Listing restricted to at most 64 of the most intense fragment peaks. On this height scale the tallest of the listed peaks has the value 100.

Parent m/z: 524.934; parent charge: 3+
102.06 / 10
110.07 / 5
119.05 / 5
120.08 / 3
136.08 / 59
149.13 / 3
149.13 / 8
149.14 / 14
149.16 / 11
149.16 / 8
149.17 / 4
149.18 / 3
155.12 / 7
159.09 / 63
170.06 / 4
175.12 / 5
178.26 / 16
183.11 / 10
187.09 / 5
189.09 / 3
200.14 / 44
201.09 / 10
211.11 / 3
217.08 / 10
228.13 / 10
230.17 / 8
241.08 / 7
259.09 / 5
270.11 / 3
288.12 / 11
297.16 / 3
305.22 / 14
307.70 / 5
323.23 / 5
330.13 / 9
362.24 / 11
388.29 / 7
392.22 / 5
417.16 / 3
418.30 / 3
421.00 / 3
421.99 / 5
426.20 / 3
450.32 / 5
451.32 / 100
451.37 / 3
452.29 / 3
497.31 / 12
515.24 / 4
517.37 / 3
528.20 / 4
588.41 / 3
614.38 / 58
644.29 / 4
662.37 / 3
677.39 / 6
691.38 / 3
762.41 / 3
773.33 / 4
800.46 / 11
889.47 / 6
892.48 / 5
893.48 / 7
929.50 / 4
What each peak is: y1+ +K[TMTpro] = 451.32, y2+ +Y = 614.38, y2++ = 307.70, y3+ +W = 800.46, y4+ +E = 929.50, b2+ +NI = 228.13, b5+ +SEA = 515.24, b6+ +E = 644.29, b7+ +E = 773.33, y3-NH3++ = 392.22, b2-NH3+ = 211.11, b3-H2O+ = 297.16, b4-H2O+ = 426.20, a2+ = 200.14, SE-CO internal = 189.09, EA internal = 201.09, SE internal = 217.08, EE-H2O internal = 241.08, EE internal = 259.09, SEA-H2O internal = 270.11, SEA internal = 288.12, EAE internal = 330.13, SEAE internal = 417.16, immonium E = 102.06, immonium Y = 136.08, immonium W = 159.09, cleaved tag = 305.22
Assignment: NISEAEEWYK[TMTpro]
Probability: 99%
Elemental formula: C65[13C]7H106N14[15N]2O23; Theoretical neutral mass: 1571.7792 Da; Cleavages seen: 6 of 9; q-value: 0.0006; Species: Mus musculus; Neutral mass: 1571.780 Da

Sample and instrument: The analysed material came from Mus musculus. The sample: material: heart. The proteins had been digested by trypsin. Data were collected with HCD fragmentation on Orbitrap Fusion Lumos.